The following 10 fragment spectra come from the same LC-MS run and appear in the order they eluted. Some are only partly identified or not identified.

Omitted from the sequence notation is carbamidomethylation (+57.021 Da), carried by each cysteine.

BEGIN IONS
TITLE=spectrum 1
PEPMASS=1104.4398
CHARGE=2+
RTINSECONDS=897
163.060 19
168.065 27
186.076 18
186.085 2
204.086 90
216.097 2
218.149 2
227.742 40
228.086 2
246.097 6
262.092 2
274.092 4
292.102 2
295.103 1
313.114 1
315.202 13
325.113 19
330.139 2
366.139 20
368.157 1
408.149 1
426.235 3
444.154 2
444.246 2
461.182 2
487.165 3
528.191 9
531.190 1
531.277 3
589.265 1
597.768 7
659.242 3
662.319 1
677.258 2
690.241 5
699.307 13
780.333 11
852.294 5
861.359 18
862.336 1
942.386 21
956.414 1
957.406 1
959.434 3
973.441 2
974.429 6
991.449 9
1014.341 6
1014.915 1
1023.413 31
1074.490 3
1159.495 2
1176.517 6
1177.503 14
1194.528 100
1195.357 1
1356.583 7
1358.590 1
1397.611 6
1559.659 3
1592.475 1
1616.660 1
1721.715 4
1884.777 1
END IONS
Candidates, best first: {"QSNMSEPAK carrying about 1216 Da of N-glycan of unsettled composition": "probable"}
Peak labels: 218.149: y2 +AK | 315.202: y3 +P | 444.246: y4 +E | 531.277: y5 +S | 662.319: y6 +M | 216.097: b2 +QS | 330.139: b3 +N | 461.182: b4 +M | 677.258: b6 +SE | 426.235: y4-H2O | 313.114: b3-NH3 | 444.154: b4-NH3 | 531.190: b5-NH3 | 659.242: b6-H2O | 168.065: oxonium HexNAc-2H2O | 186.076: oxonium HexNAc-H2O | 204.086: oxonium HexNAc | 366.139: oxonium HexHexNAc | 528.191: oxonium Hex2HexNAc | 597.768: Y1^2+ | 699.307: Y2^2+ | 780.333: Y3^2+ | 861.359: Y4^2+ | 942.386: Y5^2+ | 991.449: Y0 | 1194.528: Y1 | 1397.611: Y2 | 1559.659: Y3 | 1721.715: Y4

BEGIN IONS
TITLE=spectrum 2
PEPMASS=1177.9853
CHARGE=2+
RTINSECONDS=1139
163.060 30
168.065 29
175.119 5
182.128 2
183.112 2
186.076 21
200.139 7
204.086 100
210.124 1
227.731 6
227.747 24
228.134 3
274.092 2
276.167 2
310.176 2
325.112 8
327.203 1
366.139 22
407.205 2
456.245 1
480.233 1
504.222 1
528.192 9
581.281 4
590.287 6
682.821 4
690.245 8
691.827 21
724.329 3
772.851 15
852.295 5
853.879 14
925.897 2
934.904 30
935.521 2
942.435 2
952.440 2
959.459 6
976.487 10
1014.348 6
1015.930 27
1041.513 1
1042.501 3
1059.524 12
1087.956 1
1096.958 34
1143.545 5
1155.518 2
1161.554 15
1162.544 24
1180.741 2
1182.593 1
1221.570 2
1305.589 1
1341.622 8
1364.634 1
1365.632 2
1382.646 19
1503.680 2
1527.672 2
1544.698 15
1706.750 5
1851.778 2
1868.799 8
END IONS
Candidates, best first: {"QVVEN(+1378.48)MTR": "probable"}
Peak labels: 175.119: y1 +R | 276.167: y2 +T | 407.205: y3 +M | 228.134: b2 +QV | 327.203: b3 +V | 456.245: b4 +E | 504.222: y4-NH3 | 210.124: b2-H2O | 310.176: b3-NH3 | 200.139: a2 | 168.065: oxonium HexNAc-2H2O | 186.076: oxonium HexNAc-H2O | 204.086: oxonium HexNAc | 366.139: oxonium HexHexNAc | 528.192: oxonium Hex2HexNAc | 590.287: Y1^2+ | 691.827: Y2^2+ | 772.851: Y3^2+ | 853.879: Y4^2+ | 934.904: Y5^2+ | 976.487: Y0 | 1382.646: Y2 | 1544.698: Y3 | 1706.750: Y4 | 1868.799: Y5

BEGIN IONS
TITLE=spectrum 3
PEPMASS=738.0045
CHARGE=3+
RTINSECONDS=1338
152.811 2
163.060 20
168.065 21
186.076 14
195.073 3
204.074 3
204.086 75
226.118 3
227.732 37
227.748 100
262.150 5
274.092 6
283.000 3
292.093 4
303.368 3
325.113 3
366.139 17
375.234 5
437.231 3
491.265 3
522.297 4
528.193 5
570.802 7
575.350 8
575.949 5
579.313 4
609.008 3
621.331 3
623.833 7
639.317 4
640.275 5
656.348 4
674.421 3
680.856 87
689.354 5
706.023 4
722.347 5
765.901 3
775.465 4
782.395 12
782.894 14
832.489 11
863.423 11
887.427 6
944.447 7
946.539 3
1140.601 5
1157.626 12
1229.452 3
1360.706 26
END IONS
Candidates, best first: {"NPN(+1054.37)GTVTVISR": "probable"}
Peak labels: 262.150: y2 +SR | 375.234: y3 +I | 575.350: y5 +TV | 674.421: y6 +V | 775.465: y7 +T | 832.489: y8 +G | 946.539: y9 +N | 522.297: y10^2+ +P | 195.073: b2-NH3 | 168.065: oxonium HexNAc-2H2O | 186.076: oxonium HexNAc-H2O | 204.086: oxonium HexNAc | 366.139: oxonium HexHexNAc | 528.193: oxonium Hex2HexNAc | 575.949: Y3^3+ | 579.313: Y0^2+ | 680.856: Y1^2+ | 782.395: Y2^2+ | 863.423: Y3^2+ | 944.447: Y4^2+ | 1157.626: Y0 | 1360.706: Y1 | 782.894: Y2^2+ 13C

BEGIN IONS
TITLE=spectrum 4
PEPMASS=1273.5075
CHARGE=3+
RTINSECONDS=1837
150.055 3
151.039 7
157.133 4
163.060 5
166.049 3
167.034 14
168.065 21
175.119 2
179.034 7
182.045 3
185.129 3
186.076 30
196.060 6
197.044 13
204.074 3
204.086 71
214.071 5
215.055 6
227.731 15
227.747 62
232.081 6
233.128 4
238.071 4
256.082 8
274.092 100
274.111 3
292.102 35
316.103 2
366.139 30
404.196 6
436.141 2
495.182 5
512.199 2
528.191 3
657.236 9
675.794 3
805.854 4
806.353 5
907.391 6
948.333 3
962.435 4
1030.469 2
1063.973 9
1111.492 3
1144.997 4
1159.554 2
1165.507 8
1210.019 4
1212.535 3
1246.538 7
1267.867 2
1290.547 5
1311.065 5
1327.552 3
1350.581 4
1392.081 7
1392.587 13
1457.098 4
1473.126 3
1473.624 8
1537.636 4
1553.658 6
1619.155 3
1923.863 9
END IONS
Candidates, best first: none found

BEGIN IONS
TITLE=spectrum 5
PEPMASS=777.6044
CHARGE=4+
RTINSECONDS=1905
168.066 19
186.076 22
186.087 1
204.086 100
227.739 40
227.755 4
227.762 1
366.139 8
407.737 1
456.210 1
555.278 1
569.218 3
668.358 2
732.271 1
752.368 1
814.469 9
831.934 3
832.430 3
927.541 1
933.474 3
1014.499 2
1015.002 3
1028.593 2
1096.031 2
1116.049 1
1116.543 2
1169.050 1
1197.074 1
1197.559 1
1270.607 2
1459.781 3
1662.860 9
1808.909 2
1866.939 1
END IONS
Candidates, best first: {"VSN(+1647.61)MTLPASAEVLK": "probable"}
Peak labels: 814.469: y8 | 407.737: y8^2+ | 927.541: y9 +L | 1028.593: y10 +T | 168.066: oxonium HexNAc-2H2O | 186.076: oxonium HexNAc-H2O | 204.086: oxonium HexNAc | 366.139: oxonium HexHexNAc | 831.934: Y1^2+ | 933.474: Y2^2+ | 1014.499: Y3^2+ | 1459.781: Y0 | 1662.860: Y1 | 1808.909: Y1+Fuc | 456.210: internal-PASAE | 555.278: internal-PASAEV | 832.430: Y1^2+ 13C | 1015.002: Y3^2+ 13C

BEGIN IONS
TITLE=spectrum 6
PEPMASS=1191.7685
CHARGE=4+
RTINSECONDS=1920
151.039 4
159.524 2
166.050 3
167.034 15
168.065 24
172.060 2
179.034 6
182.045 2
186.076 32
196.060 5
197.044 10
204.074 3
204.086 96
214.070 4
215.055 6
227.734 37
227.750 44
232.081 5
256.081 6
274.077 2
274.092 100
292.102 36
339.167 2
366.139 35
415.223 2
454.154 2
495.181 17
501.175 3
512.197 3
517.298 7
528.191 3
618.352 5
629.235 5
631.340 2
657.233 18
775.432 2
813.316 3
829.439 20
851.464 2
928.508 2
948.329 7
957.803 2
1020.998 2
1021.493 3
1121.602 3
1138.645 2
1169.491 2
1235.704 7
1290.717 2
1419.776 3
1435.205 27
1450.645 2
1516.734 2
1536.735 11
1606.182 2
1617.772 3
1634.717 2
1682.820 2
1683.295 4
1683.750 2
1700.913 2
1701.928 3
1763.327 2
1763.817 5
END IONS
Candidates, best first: {"CPQDQPSPTTGPPSPSPPLVPTNPSVSK + O-linked sugar of composition HexNAc2Hex2NeuAc4 (+1894.646 Da) (site open)": "probable"}
Peak labels: 517.298: y5 | 631.340: y6 +N | 829.439: y8 +PT | 415.223: y8^2+ | 928.508: y9 +V | 1138.645: y11 +PL | 1235.704: y12 +P | 618.352: y12^2+ | 1419.776: y14 +PS | 1700.913: y17 +PPS | 501.175: b4 | 629.235: b5 +Q | 813.316: b7 +PS | 1169.491: b11 | 1634.717: b16 | 168.065: oxonium HexNAc-2H2O | 186.076: oxonium HexNAc-H2O | 204.086: oxonium HexNAc | 274.092: oxonium NeuAc-H2O | 292.102: oxonium NeuAc | 366.139: oxonium HexHexNAc | 528.191: oxonium Hex2HexNAc | 657.233: oxonium HexHexNAcNeuAc | 1435.205: Y0^2+ | 1536.735: Y1^2+ | 339.167: internal-GPPS | 1701.928: y17 13C

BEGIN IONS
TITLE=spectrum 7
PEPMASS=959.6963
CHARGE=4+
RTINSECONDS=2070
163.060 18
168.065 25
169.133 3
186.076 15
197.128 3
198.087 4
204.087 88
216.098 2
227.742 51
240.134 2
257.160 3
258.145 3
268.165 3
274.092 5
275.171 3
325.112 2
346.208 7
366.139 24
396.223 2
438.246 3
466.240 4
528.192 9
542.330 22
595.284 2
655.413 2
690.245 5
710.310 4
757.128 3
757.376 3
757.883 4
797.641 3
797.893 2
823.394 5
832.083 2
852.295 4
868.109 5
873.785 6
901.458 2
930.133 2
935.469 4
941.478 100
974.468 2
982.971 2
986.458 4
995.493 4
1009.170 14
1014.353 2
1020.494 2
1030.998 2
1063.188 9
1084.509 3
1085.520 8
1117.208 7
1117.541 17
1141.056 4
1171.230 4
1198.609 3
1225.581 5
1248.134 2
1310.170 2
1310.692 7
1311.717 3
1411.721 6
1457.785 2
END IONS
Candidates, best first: {"GSALHEDIYVLHDN(+1216.42)GTLEIPVAQK": "probable"}
Peak labels: 275.171: y2 +QK | 346.208: y3 +A | 542.330: y5 +PV | 655.413: y6 +I | 216.098: b3 +GSA | 466.240: b5 +LH | 595.284: b6 +E | 710.310: b7 +D | 823.394: b8 +I | 986.458: b9 +Y | 1085.520: b10 +V | 1198.609: b11 +L | 982.971: b18^2+ | 257.160: y2-H2O | 258.145: y2-NH3 | 198.087: b3-H2O | 1030.998: b19-NH3^2+ | 438.246: a5 | 168.065: oxonium HexNAc-2H2O | 186.076: oxonium HexNAc-H2O | 204.087: oxonium HexNAc | 366.139: oxonium HexHexNAc | 528.192: oxonium Hex2HexNAc | 757.128: Y2^4+ | 797.641: Y3^4+ | 873.785: Y0^3+ | 941.478: Y1^3+ | 1009.170: Y2^3+ | 1063.188: Y3^3+ | 1117.208: Y4^3+ | 1171.230: Y5^3+ | 1310.170: Y0^2+ | 1411.721: Y1^2+ | 169.133: internal-PV-CO | 197.128: internal-PV | 268.165: internal-PVA | 396.223: internal-PVAQ | 757.376: Y2^4+ 13C | 797.893: Y3^4+ 13C | 1117.541: Y4^3+ 13C

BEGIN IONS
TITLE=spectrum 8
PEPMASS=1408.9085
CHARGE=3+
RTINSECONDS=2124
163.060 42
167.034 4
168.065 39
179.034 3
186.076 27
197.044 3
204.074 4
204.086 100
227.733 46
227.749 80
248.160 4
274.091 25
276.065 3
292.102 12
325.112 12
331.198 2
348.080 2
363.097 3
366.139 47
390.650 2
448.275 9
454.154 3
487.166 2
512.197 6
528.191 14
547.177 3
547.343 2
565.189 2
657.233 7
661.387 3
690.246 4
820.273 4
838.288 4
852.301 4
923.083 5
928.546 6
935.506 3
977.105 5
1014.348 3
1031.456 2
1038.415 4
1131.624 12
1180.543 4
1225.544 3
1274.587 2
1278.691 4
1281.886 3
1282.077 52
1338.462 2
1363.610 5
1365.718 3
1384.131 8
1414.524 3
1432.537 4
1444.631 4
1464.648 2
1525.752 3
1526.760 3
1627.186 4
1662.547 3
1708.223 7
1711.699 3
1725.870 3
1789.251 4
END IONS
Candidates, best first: {"TDCDSSTASLCSFPVANVSLTK carrying about 1865 Da of N-glycan of unsettled composition": "probable"}
Peak labels: 248.160: y2 +TK | 448.275: y4 +SL | 547.343: y5 +V | 661.387: y6 +N | 331.198: y6^2+ | 928.546: y9 +PVA | 838.288: b8 | 1038.415: b10 +SL | 1432.537: b13 +CSF | 820.273: b8-H2O | 1414.524: b13-H2O | 168.065: oxonium HexNAc-2H2O | 186.076: oxonium HexNAc-H2O | 204.086: oxonium HexNAc | 366.139: oxonium HexHexNAc | 528.191: oxonium Hex2HexNAc | 1180.543: Y0^2+ | 1282.077: Y1^2+ | 1464.648: Y3^2+ | 276.065: internal-DC | 363.097: internal-CDS

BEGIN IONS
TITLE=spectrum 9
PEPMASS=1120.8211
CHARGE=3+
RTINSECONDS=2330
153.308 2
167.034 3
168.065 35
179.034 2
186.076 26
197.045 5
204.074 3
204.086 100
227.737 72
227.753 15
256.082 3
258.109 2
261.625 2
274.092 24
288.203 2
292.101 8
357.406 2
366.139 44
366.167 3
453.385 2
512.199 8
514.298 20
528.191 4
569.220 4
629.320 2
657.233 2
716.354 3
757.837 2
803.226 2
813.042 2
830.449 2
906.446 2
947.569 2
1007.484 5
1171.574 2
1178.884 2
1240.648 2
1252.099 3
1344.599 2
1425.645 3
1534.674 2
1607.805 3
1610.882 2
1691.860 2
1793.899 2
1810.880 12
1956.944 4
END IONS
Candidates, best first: {"EQLFFNLSDPELR, glycosylated (about 1753 Da of glycan, composition uncertain)": "probable"}
Peak labels: 288.203: y2 +LR | 514.298: y4 +PE | 629.320: y5 +D | 716.354: y6 +S | 258.109: b2 +EQ | 168.065: oxonium HexNAc-2H2O | 186.076: oxonium HexNAc-H2O | 204.086: oxonium HexNAc | 366.139: oxonium HexHexNAc | 512.199: oxonium HexHexNAcFuc | 528.191: oxonium Hex2HexNAc | 1007.484: Y2^2+ | 1607.805: Y0 | 1810.880: Y1 | 1956.944: Y1+Fuc

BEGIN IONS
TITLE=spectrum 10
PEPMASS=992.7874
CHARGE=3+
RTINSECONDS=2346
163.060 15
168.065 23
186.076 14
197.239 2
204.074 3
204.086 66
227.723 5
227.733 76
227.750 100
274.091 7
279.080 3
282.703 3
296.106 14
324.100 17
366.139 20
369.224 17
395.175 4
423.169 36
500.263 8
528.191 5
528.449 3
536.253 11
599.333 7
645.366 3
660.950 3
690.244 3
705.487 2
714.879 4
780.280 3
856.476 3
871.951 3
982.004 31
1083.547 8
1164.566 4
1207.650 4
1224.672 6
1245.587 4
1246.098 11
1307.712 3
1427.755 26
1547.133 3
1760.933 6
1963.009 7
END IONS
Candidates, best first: {"CYVIPLN(+1216.42)TSIVMPPR": "probable"}
Peak labels: 369.224: y3 +PPR | 500.263: y4 +M | 599.333: y5 +V | 1224.672: y11 | 324.100: b2 +CY | 423.169: b3 +V | 536.253: b4 +I | 1207.650: y11-NH3 | 296.106: a2 | 395.175: a3 | 168.065: oxonium HexNAc-2H2O | 186.076: oxonium HexNAc-H2O | 204.086: oxonium HexNAc | 366.139: oxonium HexHexNAc | 528.191: oxonium Hex2HexNAc | 982.004: Y1^2+ | 1083.547: Y2^2+ | 1164.566: Y3^2+ | 1245.587: Y4^2+ | 1963.009: Y1 | 1246.098: Y4^2+ 13C

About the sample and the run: Digestion of the proteins employed trypsin. Note that fragmentation was by HCD.